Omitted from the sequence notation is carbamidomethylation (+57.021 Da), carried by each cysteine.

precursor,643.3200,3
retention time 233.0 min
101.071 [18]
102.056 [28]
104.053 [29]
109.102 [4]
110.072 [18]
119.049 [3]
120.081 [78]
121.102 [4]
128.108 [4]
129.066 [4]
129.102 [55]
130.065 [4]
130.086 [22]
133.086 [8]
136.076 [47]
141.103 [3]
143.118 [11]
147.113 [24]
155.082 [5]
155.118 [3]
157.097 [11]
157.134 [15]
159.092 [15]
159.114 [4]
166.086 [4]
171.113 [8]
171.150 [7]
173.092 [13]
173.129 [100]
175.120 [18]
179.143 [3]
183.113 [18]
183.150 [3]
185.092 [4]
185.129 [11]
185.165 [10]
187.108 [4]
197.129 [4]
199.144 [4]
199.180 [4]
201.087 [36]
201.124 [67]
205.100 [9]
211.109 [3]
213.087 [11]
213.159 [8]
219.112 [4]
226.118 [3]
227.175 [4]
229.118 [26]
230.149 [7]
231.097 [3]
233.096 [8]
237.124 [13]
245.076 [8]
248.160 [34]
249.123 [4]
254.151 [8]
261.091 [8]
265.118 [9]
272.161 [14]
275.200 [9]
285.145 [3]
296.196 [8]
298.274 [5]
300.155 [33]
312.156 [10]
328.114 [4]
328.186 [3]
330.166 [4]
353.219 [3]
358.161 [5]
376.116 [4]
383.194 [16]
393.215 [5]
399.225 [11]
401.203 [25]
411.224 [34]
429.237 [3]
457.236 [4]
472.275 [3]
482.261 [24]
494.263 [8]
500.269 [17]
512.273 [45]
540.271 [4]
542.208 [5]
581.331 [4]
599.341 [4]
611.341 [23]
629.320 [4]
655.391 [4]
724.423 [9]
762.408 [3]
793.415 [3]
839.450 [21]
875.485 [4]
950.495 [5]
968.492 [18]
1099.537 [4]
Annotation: 102.056 (immonium E); 104.053 (immonium M); 129.102 (y1-H2O); 130.086 (y1-NH3); 136.076 (immonium Y); 143.118 (internal VA-CO); 147.113 (y1); 171.113 (internal VA); 171.150 (internal VV-CO); 173.092 (internal AE-CO); 173.129 (a2); 183.113 (b2-H2O); 185.165 (internal LV-CO); 199.144 (internal VV); 201.087 (internal AE); 201.124 (b2); 205.100 (internal TM-CO); 211.109 (internal EV-H2O); 213.087 (internal ET-H2O); 213.159 (internal LV); 229.118 (internal EV); 230.149 (y2-H2O); 231.097 (internal ET); 233.096 (internal TM); 237.124 (internal TY-CO); 245.076 (internal ED); 248.160 (y2); 254.151 (b3-H2O); 261.091 (internal ME); 265.118 (internal TY); 272.161 (b3); 300.155 (internal VAE); 312.156 (internal VET-H2O); 328.186 (internal EVV); 330.166 (internal VET); 358.161 (internal EDL); 376.116 (internal MED); 383.194 (b4-H2O); 393.215 (y3-H2O); 399.225 (internal VAEV); 401.203 (b4); 411.224 (y3); 429.237 (internal VVET); 472.275 (a5); 482.261 (b5-H2O); 494.263 (y4-H2O); 500.269 (b5); 512.273 (y4); 581.331 (b6-H2O); 599.341 (b6); 611.341 (y5); 724.423 (y6); 839.450 (y7); 968.492 (y8); 1099.537 (y9)
Proposed peptides: {"TVAEVVETMEDLVTYTK": "90%"}
Mods: none | Molecular formula: C84H138N18O31S | Calculated mass: 1926.9496 Da | Species: Homo sapiens | Measured neutral mass: 1926.938 Da | Residues the ladder does not order: T1-V2, E7-T8

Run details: Species of origin: Homo sapiens. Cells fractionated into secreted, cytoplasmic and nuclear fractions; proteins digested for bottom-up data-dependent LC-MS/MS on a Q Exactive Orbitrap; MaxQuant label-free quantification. The sample: material: primary fibroblasts; treatment: untreated control; extract: cytoplasmic fraction; method: LC-MS/MS data-dependent, Q Exactive, label-free. Ions fragmented via HCD.